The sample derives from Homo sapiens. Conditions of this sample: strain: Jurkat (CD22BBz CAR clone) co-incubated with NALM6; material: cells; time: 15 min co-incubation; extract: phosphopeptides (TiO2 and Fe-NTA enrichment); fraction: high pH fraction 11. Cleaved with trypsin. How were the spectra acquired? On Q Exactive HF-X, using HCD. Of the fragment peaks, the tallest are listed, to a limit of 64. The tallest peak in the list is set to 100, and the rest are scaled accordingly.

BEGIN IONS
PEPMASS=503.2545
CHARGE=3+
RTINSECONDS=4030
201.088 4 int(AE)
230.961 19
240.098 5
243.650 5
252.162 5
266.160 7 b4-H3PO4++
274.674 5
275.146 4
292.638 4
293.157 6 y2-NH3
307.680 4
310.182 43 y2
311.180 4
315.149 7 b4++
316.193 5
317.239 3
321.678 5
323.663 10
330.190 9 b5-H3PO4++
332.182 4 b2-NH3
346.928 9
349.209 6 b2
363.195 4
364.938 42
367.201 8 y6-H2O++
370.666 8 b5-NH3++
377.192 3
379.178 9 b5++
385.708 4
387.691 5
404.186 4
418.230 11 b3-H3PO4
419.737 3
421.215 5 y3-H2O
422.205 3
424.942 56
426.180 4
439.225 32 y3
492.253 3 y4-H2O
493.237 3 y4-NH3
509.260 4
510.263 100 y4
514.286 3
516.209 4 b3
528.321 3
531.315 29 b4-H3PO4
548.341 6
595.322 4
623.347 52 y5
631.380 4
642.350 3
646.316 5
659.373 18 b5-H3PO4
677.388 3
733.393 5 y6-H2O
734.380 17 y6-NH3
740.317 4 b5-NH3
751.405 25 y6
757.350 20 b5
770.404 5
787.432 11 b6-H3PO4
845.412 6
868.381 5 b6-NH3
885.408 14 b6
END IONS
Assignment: WR(+6)S(ph)LQQLAEER(+6)
Est. probability: 99%
Mods: a heavy SILAC label on R2, phosphorylation on S3 and a heavy SILAC label on R11; Monoisotopic mass: 1506.7383 Da; Precursor error: +2.2 ppm; Intensity explained: 64%; Source protein: Spectrin alpha chain, non-erythrocytic 1 (SPTAN1, Q13813); Location: 1215-1225; Taxon: Homo sapiens; Observed mass: 1506.742 Da; Order not shown by the fragments: W1-R2, E10-R11